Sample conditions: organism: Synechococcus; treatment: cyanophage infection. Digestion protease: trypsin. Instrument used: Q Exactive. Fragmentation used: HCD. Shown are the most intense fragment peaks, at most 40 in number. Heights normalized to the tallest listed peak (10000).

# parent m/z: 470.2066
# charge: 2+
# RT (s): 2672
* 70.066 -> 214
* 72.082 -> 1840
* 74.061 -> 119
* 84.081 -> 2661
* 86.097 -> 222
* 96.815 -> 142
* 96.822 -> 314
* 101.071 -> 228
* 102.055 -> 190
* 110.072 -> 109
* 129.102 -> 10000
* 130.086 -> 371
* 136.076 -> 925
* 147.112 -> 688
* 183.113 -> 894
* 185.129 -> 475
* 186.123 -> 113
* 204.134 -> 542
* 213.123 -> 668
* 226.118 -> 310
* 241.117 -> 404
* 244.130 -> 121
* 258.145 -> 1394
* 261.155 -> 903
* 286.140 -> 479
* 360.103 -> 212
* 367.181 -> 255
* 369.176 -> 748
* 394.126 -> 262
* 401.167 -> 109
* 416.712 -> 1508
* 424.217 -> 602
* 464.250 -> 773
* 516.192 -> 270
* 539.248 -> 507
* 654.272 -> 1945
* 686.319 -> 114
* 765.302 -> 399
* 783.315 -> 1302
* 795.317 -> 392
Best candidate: [Carbamidomethyl]-VEDDYNK
Confidence in the match: probable
Molecular formula: C39H58N10O17
Calculated mass: 938.3981 Da
Mass error: +0.5 ppm
Matched intensity: 75%
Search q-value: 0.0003
Measured neutral mass: 938.399 Da
Order not fixed by the main ion series: none
Ion assignments: 147.11 [y1], 261.16 [y2], 424.22 [y3], 539.25 [y4], 654.27 [y5], 783.32 [y6], 286.14 [b2], 401.17 [b3], 516.19 [b4], 130.09 [y1-NH3], 244.13 [y2-NH3], 765.30 [y6-H2O], 129.10 [a1], 258.15 [a2], 360.10 [int(EDD)], 394.13 [int(DDY)], 72.08 [imm(V)], 84.08 [imm(K-NH3)], 102.06 [imm(E)], 136.08 [imm(Y)]